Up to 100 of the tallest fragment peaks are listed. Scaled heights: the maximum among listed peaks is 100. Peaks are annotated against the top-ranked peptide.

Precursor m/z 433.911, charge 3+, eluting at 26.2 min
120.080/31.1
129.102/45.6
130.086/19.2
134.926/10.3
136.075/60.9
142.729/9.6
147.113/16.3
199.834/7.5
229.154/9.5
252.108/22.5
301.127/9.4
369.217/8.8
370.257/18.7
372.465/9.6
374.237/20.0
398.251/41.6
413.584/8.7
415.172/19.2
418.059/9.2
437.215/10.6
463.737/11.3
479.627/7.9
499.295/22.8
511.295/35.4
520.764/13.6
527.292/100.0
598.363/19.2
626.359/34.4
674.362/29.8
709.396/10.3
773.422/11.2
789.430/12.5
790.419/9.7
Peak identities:
147.113  y1 +K
374.237  y3 +NL
511.295  y4 +H
674.362  y5 +Y
773.422  y6 +V
398.251  b4
527.292  b5 +E
626.359  b6 +V
789.430  b7 +Y
463.737  b8 2+ +H
520.764  b9 2+ +N
129.102  y1-H2O
130.086  y1-NH3
370.257  a4
499.295  a5
598.363  a6
252.108  int HN
301.127  int YH
415.172  int YHN
136.075  Y immonium
Peptide call: RIGAEVYHNLK
Probability correct: 99%
Formula: C58H94N18O16
Share of listed intensity explained: 80%
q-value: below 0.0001
Protein: Alpha-enolase (ENO1, P06733)
Location: 183-193
Measured neutral mass: 1298.711 Da
Order not fixed by the main ion series: R1-A4

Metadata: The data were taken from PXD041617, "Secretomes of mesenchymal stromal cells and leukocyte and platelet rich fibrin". Sample: Homo sapiens. The sample: material: L-PRF conditioned medium; extract: conditioned medium, 3 kDa ultrafiltration. The enzyme used for digestion was trypsin. The instrument in this experiment was LTQ Orbitrap Elite; ions were fragmented by HCD.